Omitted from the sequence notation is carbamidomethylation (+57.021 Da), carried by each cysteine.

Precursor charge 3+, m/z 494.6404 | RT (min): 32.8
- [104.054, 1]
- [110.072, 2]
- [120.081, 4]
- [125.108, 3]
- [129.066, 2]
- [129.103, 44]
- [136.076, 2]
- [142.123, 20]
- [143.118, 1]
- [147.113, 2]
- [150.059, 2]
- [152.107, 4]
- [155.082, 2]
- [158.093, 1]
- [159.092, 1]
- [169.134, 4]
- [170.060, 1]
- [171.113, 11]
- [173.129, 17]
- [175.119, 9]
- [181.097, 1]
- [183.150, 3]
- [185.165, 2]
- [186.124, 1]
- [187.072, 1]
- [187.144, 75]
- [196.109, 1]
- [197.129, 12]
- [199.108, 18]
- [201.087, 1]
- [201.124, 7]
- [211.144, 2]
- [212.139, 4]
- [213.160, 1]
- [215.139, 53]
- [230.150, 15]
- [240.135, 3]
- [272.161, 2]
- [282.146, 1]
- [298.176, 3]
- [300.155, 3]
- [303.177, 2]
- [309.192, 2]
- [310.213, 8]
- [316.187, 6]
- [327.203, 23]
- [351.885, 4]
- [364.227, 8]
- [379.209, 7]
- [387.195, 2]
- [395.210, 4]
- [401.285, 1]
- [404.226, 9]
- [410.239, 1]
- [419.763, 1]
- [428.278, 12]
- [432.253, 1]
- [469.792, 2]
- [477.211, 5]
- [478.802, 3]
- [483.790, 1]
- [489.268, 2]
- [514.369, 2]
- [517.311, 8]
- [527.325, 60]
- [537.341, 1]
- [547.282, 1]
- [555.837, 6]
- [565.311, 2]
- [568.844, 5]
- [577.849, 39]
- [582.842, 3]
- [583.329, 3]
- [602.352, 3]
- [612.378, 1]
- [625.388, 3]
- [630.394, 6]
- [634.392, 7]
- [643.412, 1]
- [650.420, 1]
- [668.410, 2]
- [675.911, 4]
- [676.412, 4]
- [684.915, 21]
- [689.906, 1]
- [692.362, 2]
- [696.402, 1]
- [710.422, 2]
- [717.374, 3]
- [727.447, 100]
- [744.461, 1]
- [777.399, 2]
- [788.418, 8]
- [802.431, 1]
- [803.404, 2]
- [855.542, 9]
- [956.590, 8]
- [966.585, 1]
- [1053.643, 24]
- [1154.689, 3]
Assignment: ITITPTKPLITQR
Confidence: confident
Modifications: none
Elemental formula: C67H120N18O19
Monoisotopic mass: 1480.8977 Da
Mass error: +1.1 ppm
Bond coverage: 12 of 12
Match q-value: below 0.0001
Protein match: NADP-dependent malic enzyme (GPY51_00960, A0A6L9JEY3)
Taxon: Photorhabdus laumondii
Fragment matches: 727.45 y_6 | 187.14 a_2 | 527.33 y_9 2+ | 215.14 b_2 | 577.85 y_10 2+ | 1053.64 y_9 | 327.20 internal PTK | 684.92 y_12 2+ | 199.11 internal TP | 230.15 internal TK | 197.13 b_2-H2O | 428.28 y_7 2+ | 171.11 internal TP-CO | 175.12 y_1 | 404.23 y_3 | 855.54 y_7 | 517.31 y_4 | 364.23 y_6 2+ | 956.59 y_8 | 310.21 b_3-H2O | 634.39 y_11 2+ | 316.19 internal TIT | 630.39 y_5 | 568.84 y_10-H2O 2+ | 676.41 y_12-H2O 2+ 13C | 675.91 y_12-H2O 2+ | 212.14 internal TK-H2O | 1154.69 y_10 | 300.16 internal TPT | 183.15 internal PL-CO | 625.39 y_11-H2O 2+ | 478.80 y_8 2+ | 298.18 internal TIT-H2O | 211.14 internal PL | 309.19 internal PTK-H2O | 710.42 y_6-NH3 | 303.18 y_2 | 469.79 y_8-H2O 2+ | 158.09 y_1-NH3 | 537.34 internal PTKPL | 612.38 y_5-H2O | 282.15 internal TPT-H2O | 181.10 internal TP-H2O | 419.76 y_7-NH3 2+ | 650.42 internal PTKPLI
Looks chimeric with: SLADIGDAVK, 2+, precursor 494.77. Ions: 147.11 y_1 | 201.12 b_2 | 272.16 b_3 | 387.20 b_4 | 489.27 y_5 | 602.35 y_6 | 717.37 y_7 | 788.42 y_8

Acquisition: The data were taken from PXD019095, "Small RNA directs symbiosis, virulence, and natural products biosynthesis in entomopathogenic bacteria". The sample was taken from Photorhabdus laumondii. Proteolysis: trypsin. MS/MS acquired on Q Exactive.